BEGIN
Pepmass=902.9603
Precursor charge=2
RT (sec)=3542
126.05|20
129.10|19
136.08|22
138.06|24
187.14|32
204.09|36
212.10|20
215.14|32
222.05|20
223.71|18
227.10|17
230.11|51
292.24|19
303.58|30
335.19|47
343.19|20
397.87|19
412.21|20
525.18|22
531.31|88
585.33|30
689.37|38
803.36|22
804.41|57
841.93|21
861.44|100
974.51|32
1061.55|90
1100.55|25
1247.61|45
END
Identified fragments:
y3+: 335.19
y5+: 531.31
y7+: 689.37
y8+: 804.41
y9+: 861.44
y10+: 974.51
y11+: 1061.55
y12+: 1247.61
b3+: 230.11
b4+: 343.19
y1-H2O+: 129.10
b3-H2O+: 212.10
b5-H2O+: 412.21
internal TL-CO: 187.14
internal TL: 215.14
Candidates:
  GATLSQWSLGN[+0.9840]GTPVTSK | near certain
PTMs: deamidation on N11
Formula: C78H125N21O28
Theoretical neutral mass: 1803.9003 Da
Matched intensity: 67%
Bonds covered: 10 of 17
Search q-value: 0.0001
Measured neutral mass: 1803.906 Da
Stretches of unproven order: G1-T3, S5-Q6, G12-T13, P14-V15, T16-K18

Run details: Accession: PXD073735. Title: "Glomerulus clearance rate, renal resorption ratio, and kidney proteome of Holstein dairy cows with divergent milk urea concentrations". Derived from Bos taurus. The enzyme used for digestion was trypsin. The mass spectrometer was Q Exactive HF.